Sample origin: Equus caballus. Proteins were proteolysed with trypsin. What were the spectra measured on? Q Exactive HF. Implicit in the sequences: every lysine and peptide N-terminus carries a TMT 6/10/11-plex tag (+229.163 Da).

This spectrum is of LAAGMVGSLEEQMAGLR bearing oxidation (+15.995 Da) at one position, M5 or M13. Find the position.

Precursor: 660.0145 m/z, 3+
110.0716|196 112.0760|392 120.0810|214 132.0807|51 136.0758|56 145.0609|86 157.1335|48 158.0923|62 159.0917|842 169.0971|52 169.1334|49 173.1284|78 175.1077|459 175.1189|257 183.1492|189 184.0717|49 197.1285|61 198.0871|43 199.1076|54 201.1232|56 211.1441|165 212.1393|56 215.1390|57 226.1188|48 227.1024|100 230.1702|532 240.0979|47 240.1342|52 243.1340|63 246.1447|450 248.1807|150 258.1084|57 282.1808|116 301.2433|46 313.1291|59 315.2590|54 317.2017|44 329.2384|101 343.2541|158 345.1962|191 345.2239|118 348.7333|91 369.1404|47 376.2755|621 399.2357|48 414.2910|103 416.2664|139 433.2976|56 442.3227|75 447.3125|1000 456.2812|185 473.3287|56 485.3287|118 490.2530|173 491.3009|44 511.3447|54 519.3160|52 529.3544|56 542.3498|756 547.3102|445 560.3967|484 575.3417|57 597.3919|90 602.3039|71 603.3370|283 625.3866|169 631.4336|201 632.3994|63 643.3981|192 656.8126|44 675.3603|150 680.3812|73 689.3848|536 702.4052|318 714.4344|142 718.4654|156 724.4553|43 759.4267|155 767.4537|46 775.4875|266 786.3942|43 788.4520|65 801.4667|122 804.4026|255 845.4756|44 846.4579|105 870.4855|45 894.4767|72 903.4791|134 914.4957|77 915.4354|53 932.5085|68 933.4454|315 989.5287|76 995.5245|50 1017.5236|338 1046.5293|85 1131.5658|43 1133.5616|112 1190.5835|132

b5 at 689.3848, y7 at 804.4026 and y8 at 933.4454 will fit M5 but will not fit M13. M5 is the site: LAAGM[+15.9949]VGSLEEQMAGLR.

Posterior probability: 99%
Annotation:
158.0923  y1-NH3
175.1189  y1
230.1702  tag ion
315.2590  a1
343.2541  b1
345.2239  y3
399.2357  y4-NH3
414.2910  b2
485.3287  b3
542.3498  b4
625.3866  b5-CH4SO
675.3603  y6
689.3848  b5
724.4553  b6-CH4SO
786.3942  y7-H2O
788.4520  b6
804.4026  y7
845.4756  b7
914.4957  b8-H2O
915.4354  y8-H2O
932.5085  b8
933.4454  y8
989.5287  precursor++
1046.5293  y9
1133.5616  y10
1190.5835  y11
Probably mixed in: YSSIVDTPEVVLAK, 3+, precursor 660.39. Ions: y1 376.2755, y2 447.3125, y3 560.3967, b4 680.3812, b6 894.4767, b7 995.5245